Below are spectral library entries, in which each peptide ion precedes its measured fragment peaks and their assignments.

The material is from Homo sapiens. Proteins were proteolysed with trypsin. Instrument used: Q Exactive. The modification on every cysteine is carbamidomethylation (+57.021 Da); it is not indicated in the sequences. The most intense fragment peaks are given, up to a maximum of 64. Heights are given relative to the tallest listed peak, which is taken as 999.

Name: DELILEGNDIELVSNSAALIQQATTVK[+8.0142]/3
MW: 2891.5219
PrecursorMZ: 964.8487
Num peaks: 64
199.181 107 internal LI-CO
201.123 38 internal TV
202.083 75 internal SN
215.140 79 internal EL-CO
217.082 243 a2
227.175 87 internal LI
229.118 57 internal DI
243.133 175 internal EL
245.077 939 b2
254.195 51 y2
271.104 46
283.104 44
287.099 50 internal GND
330.166 91 a3
342.142 44
344.157 56 internal NSAA
355.243 140 y3
356.218 82 internal ELI
358.161 999 b3
371.277 103
385.184 40
386.162 39
398.130 89
416.139 46 internal EGND
443.247 43 a4
444.244 41
456.295 183 y4
471.244 351 b4
483.219 37
484.211 48
511.214 46
512.202 41
527.326 144 y5
529.227 104
584.322 67 b5
611.277 39
626.288 44
641.239 39
641.336 41
642.306 52
655.388 114 y6
687.961 38
713.380 41 b6
765.438 55 y7-H2O
766.422 77 y7-NH3
771.350 62
783.451 208 y7
879.484 52
884.443 43 b8
896.529 229 y8
950.165 40
999.457 57 b9
1009.619 195 y9
1062.442 43
1080.649 149 y10
1151.683 157 y11
1238.701 52 y12
1239.722 73
1423.792 51
1439.807 155 y14
1440.783 135
1538.860 53 y15
1877.300 49
2582.855 56
Estimated probability: 99%

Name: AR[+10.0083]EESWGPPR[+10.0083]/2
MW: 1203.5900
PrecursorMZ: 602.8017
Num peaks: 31
90.094 179
92.017 169
100.322 162
120.081 471
120.095 524
122.097 227
127.086 258
136.076 210
137.116 271
170.060 295
170.728 198
176.020 231
178.053 383
185.127 999 y1
220.130 228
221.127 493 b2-NH3
238.152 203 b2
264.156 216
308.856 198
361.211 361
379.234 329 y3
418.231 246
436.254 390 y4
622.338 310 y5
709.363 443 y6
803.528 251
826.383 991 b7
827.371 321
967.440 489 y8
1045.070 244
1245.983 242
Estimated probability: 99%

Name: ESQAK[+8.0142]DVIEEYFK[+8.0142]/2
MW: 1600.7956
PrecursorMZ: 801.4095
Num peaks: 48
115.021 88
120.081 587 imm(F)
126.055 135
129.066 98
129.102 180
136.076 684 imm(Y)
137.105 206
137.116 999 y1-H2O
150.927 74
155.127 411 y1
160.043 197
161.124 83
176.020 208
178.053 856
183.849 89
185.127 181
187.793 93
198.087 119 internal SQ-H2O
199.072 140 b2-H2O
199.738 94
206.946 85
210.026 584
216.098 353 internal SQ
232.771 91
259.092 118 internal EE
285.732 102
292.096 126
299.138 120
302.194 580 y2
309.118 268
327.131 465 b3-H2O
416.184 127 b4
439.816 130
465.263 230 y3
475.603 122
573.949 141
594.304 176 y4
758.939 149
792.395 140 precursor-H2O^2
794.320 141
826.191 135
836.428 161 y6
854.678 135
863.459 209
935.499 169 y7
1050.523 566 y8
1186.648 167 y9
1538.126 166
Estimated probability: 90%